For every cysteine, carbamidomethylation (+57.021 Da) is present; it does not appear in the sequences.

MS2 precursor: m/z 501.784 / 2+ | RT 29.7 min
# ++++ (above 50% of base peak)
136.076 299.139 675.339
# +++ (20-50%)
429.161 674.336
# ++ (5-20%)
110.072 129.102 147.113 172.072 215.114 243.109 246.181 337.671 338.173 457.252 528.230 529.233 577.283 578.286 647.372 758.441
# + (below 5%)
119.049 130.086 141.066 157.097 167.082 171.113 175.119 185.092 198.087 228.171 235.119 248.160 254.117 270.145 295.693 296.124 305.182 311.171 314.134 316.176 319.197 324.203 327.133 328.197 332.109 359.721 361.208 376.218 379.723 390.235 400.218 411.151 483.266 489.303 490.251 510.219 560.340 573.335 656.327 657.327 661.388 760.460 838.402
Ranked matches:
#1 GGGAISAVAATK (prob. 0.90)
Modifications: none
Backbone bonds with an ion: 9 of 11
Protein: signal-recognition-particle GTPase (A0A0F7SS59)
Location: 276-287
Neutral mass: 1001.553 Da
Assigned peaks: 129.102 (y1-H2O); 130.086 (y1-NH3); 147.113 (y1); 172.072 (b3); 215.114 (a4); 243.109 (b4); 248.160 (y2); 319.197 (y3); 390.235 (y4); 489.303 (y5); 560.340 (y6); 647.372 (y7); 760.460 (y8)
Probably co-isolated: YYPSEDVK, 2+, precursor 500.73. Ions: 246.181 (y2); 327.133 (b2); 361.208 (y3); 490.251 (y4); 577.283 (y5); 674.336 (y6)

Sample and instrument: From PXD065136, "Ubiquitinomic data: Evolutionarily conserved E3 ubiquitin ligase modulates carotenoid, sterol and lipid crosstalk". The sample comes from Phaffia rhodozyma. Sample conditions: strain: CBS 6938; genotype: wild type; material: cells; time: 12 h culture; extract: K-ε-GG ubiquitin remnant peptide enrichment. The digest was prepared with trypsin. The mass spectrometer used was Q Exactive HF-X, with HCD as the fragmentation method.